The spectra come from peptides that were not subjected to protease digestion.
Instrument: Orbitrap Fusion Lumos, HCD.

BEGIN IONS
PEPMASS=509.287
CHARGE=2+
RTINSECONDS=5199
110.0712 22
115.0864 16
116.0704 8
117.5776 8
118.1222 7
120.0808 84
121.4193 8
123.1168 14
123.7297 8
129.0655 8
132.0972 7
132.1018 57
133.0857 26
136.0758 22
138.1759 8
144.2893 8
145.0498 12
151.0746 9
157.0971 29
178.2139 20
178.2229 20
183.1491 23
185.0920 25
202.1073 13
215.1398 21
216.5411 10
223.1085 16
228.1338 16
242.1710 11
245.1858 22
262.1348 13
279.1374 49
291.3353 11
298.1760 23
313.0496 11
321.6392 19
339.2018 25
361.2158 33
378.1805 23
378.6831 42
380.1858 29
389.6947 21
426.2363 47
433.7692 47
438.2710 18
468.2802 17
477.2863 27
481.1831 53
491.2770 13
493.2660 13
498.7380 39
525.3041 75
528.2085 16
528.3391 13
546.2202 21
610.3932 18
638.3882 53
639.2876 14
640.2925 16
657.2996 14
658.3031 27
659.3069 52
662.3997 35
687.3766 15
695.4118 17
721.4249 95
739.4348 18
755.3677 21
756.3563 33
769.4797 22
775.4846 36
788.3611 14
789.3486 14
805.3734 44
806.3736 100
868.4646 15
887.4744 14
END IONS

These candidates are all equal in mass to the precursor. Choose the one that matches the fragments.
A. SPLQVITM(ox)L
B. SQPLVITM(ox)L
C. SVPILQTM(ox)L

Chosen: A (SPLQVITM(ox)L). Count the b and y ions that match: 10 for A, 8 for B and 5 for C.

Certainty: almost certain, 99%
Labelled peaks:
132.10	y1
279.14	y2
380.19	y3
493.27	y4
185.09	b2
298.18	b3
426.24	b4
525.30	b5
638.39	b6
739.43	b7
215.14	y2-CH4SO
528.34	y5-CH4SO
769.48	y7-CH4SO
721.42	b7-H2O
868.46	b8-H2O
157.10	a2
610.39	a6
477.29	precursor-CH4SO^2
339.20	int(PLQ)
438.27	int(PLQV)